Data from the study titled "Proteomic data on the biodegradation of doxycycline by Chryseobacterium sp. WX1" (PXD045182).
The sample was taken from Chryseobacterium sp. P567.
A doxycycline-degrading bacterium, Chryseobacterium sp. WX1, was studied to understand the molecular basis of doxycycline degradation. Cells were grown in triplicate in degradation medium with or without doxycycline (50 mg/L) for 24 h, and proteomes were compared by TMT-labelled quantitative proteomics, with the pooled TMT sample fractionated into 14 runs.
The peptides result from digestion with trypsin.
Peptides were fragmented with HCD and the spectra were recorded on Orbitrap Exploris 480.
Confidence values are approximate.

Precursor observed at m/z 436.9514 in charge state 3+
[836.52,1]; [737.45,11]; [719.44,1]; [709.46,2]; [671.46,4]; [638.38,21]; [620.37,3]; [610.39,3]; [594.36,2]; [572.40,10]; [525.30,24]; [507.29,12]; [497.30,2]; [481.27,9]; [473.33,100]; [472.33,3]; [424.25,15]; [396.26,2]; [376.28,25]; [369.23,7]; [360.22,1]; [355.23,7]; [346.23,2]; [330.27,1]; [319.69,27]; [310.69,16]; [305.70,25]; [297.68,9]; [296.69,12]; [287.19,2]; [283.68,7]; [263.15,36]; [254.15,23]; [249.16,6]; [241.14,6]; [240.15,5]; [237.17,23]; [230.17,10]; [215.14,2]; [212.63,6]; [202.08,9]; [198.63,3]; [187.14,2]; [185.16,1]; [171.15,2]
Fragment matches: internal TL-CO = 187.14 | b2^2+ = 212.63 | internal TL = 215.14 | intact tag = 230.17 | y2^2+ = 237.17 | b3-H2O^2+ = 254.15 | b3^2+ = 263.15 | b1 = 287.19 | b4-H2O^2+ = 310.69 | b4^2+ = 319.69 | b5-H2O^2+ = 360.22 | b5^2+ = 369.23 | y1 = 376.28 | a2 = 396.26 | b2 = 424.25 | y2 = 473.33 | a3 = 497.30 | b3-H2O = 507.29 | b3 = 525.30 | y3 = 572.40 | a4 = 610.39 | b4-H2O = 620.37 | b4 = 638.38 | y4 = 671.46 | a5 = 709.46 | b5-H2O = 719.44 | b5 = 737.45 | b6 = 836.52
Sequence: [+229.1629]-GHTLVVPK[+229.1629], very strong, 99%
Modifications: a TMT 6/10/11-plex tag on the N-terminus and a TMT 6/10/11-plex tag on K8 | Calculated mass: 1307.8331 Da | Mass error: -0.6 ppm | Explained intensity: 78% | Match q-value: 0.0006 | Order not fixed by the main ion series: none